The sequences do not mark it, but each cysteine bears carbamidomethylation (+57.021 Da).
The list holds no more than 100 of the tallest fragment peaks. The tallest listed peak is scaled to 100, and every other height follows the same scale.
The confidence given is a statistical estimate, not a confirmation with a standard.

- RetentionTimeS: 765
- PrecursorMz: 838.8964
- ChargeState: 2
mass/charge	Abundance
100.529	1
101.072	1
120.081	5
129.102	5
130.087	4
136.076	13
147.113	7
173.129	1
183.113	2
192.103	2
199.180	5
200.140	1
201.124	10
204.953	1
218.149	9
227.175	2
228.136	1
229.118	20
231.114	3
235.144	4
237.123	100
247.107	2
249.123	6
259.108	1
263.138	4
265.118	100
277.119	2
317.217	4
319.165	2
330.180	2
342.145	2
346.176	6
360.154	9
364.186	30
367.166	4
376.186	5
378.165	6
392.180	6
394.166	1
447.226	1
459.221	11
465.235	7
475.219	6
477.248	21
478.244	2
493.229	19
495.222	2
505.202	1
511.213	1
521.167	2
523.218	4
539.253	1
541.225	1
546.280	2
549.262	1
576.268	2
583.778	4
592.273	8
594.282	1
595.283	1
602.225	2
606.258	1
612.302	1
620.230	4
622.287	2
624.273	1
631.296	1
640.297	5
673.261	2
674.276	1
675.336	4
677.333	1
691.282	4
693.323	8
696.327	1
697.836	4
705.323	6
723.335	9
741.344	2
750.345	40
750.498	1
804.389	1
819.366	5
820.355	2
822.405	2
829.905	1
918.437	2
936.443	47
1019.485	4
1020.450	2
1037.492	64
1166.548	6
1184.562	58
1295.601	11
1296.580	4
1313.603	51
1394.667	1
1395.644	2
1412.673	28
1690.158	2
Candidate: TYVEFTVSGTDCVAK, 99%
Mods: only the fixed ones
Chemical formula: C73H113N17O26S
Theoretical neutral mass: 1675.7763 Da
Mass error: +1.1 ppm
Cleavages seen: 12 of 14
Residues the ladder does not order: T1-Y2, V7-S8
Peak annotations: 237.123 [a2] | 265.118 [b2] | 1037.492 [y10] | 1184.562 [y11] | 1313.603 [y12] | 936.443 [y9] | 750.345 [y7] | 364.186 [b3] | 1412.673 [y13] | 477.248 [y4] | 229.118 [internal VE] | 493.229 [b4] | 136.076 [Imm-Y] | 1295.601 [y12-H2O] | 201.124 [y2-NH3] | 218.149 [y2] | 723.335 [b6-H2O] | 360.154 [internal EFT-H2O] | 693.323 [y6] | 592.273 [y5] | 465.235 [a4] | 147.113 [y1] | 392.180 [internal YVE] | 1166.548 [y11-H2O] | 378.165 [internal EFT] | 475.219 [b4-H2O] | 249.123 [internal FT] | 346.176 [b3-H2O] | 120.081 [Imm-F] | 129.102 [y1-H2O] | 819.366 [y8-H2O] | 376.186 [internal VEF] | 640.297 [b5] | 583.778 [y11-H2O++] | 263.138 [internal YV] | 235.144 [internal YV-CO] | 1296.580 [y12-NH3] | 317.217 [y3] | 1019.485 [y10-H2O] | 367.166 [y7-NH3++] | 130.087 [y1-NH3] | 697.836 [y13-H2O++] | 231.114 [internal FT-H2O] | 622.287 [b5-H2O] | 741.344 [b6] | 822.405 [b7-H2O] | 1395.644 [y13-NH3] | 247.107 [b2-H2O] | 277.119 [internal EF] | 918.437 [y9-H2O] | 820.355 [y8-NH3] | 612.302 [a5] | 539.253 [internal YVEF] | 259.108 [internal EF-H2O] | 200.140 [y2-H2O] | 1394.667 [y13-H2O]

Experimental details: This one is from Homo sapiens. MS/MS fragmentation: HCD.